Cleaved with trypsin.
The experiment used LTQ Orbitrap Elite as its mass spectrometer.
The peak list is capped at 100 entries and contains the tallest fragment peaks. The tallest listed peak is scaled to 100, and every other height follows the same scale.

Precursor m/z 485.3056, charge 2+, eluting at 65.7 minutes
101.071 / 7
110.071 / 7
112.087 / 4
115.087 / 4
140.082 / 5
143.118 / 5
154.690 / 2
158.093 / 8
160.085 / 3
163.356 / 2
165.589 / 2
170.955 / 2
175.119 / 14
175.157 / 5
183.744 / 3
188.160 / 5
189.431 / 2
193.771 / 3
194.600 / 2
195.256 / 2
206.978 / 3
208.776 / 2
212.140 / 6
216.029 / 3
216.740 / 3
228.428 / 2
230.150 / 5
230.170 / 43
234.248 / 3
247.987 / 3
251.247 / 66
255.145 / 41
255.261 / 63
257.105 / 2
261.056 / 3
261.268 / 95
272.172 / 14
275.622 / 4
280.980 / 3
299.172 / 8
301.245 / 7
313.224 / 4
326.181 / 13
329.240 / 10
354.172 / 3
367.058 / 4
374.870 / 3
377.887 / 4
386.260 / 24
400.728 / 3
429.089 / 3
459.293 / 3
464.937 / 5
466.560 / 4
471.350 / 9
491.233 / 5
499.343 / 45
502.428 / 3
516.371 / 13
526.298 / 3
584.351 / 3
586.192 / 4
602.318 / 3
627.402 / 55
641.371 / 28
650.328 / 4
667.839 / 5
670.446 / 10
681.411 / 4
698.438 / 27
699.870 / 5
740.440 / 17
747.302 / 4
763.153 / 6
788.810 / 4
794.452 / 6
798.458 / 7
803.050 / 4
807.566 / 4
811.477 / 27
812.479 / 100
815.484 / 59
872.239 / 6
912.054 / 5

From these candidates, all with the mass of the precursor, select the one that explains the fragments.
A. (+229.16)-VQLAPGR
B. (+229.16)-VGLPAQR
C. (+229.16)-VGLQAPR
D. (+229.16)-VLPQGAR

Result: C, (+229.16)-VGLQAPR.

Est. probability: 99%
Matched peaks: imm. Q at 101.07, imm. R-NH3 at 112.09, y1-NH3 at 158.09, y1 at 175.12, intact tag at 230.17, y2-NH3 at 255.15, y2 at 272.17, internal-GLQ at 299.17, a1 at 301.25, y3-NH3 at 326.18, b1 at 329.24, b2 at 386.26, a3 at 471.35, b3 at 499.34, y5 at 584.35, b4 at 627.40, y6 at 641.37, a5 at 670.45, b5-NH3 at 681.41, b5 at 698.44